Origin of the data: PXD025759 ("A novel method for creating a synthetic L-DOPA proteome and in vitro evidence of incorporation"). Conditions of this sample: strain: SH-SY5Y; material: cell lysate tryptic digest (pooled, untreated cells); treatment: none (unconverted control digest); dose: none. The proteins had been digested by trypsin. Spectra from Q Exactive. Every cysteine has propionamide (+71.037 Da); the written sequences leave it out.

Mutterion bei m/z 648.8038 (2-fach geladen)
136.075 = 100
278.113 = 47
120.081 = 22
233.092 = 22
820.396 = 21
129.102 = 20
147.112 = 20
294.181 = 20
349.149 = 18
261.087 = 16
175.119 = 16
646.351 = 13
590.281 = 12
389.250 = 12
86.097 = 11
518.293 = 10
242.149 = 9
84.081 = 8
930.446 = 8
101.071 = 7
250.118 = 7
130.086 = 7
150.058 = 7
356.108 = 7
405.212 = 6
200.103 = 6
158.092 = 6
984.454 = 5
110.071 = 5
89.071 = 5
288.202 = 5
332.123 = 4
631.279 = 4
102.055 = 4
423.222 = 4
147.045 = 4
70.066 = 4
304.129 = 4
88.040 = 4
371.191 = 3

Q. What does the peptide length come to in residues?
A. It contains 10 residues.

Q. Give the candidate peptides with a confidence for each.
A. YNAQCQETIR (confident)

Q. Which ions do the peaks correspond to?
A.
ion	m/z
y1	175.12
y2	288.20
y3	389.25
y4	518.29
y5	646.35
y6	820.40
b2	278.11
b3	349.15
y1-NH3	158.09
y7-H2O	930.45
b2-NH3	261.09
b3-NH3	332.12
a2	250.12
int. AQ	200.10
Imm-L/I	86.10
Imm-Q	101.07
Imm-E	102.06
Imm-Y	136.08

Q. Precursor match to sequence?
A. The theoretical value, m/z 648.8037, yields a relative error of +0.2 ppm.